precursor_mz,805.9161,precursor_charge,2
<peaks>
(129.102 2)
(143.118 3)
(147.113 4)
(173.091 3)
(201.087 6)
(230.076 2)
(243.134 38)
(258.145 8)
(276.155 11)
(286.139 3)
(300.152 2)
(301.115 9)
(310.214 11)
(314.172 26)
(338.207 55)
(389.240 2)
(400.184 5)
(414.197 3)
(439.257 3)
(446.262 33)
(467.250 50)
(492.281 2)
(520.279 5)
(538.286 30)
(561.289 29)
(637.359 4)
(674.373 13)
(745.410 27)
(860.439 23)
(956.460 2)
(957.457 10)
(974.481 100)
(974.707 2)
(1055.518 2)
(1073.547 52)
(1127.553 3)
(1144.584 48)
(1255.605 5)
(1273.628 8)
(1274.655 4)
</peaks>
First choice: [-17.0265]-QLLEAVNDAIDGLEK
Match confidence: almost certain
PTMs: cyclisation to pyroglutamate on the N-terminus; Formula: C70H115N17O26; Monoisotopic mass: 1609.8199 Da; Bond coverage: 12 of 14; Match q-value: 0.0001; From protein: Uncharacterized protein LOC113508955 (LOC113508955, A0A7E5X420); Species: Trichoplusia ni; Order not shown by the fragments: Q1-L3
Fragment annotation:
m/z 129.102: y1-H2O
m/z 147.113: y1
m/z 173.091: EA-CO internal
m/z 201.087: EA internal
m/z 230.076: ND internal
m/z 243.134: LE internal
m/z 258.145: y2-H2O
m/z 276.155: y2
m/z 286.139: IDG internal
m/z 301.115: NDA internal
m/z 310.214: a3
m/z 314.172: LEA internal
m/z 338.207: b3
m/z 389.240: y3
m/z 400.184: AVND internal
m/z 414.197: EAVN internal
m/z 439.257: a4
m/z 446.262: y4
m/z 467.250: b4
m/z 520.279: b5-H2O
m/z 538.286: b5
m/z 561.289: y5
m/z 637.359: b6
m/z 674.373: y6
m/z 745.410: y7
m/z 860.439: y8
m/z 957.457: y9-NH3
m/z 974.481: y9
m/z 1073.547: y10
m/z 1127.553: y11-NH3
m/z 1144.584: y11
m/z 1273.628: y12

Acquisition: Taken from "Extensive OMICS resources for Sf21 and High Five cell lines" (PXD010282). Species listed for the study: Spodoptera frugiperda and Trichoplusia ni. Conditions of this sample: strain: High Five; material: cells; extract: tryptic peptides, high pH reversed-phase prefractionated; method: MaxQuant Andromeda peak list, HCD FTMS. Proteolytic enzyme: trypsin. Note that fragments of known charge are reported as if singly charged.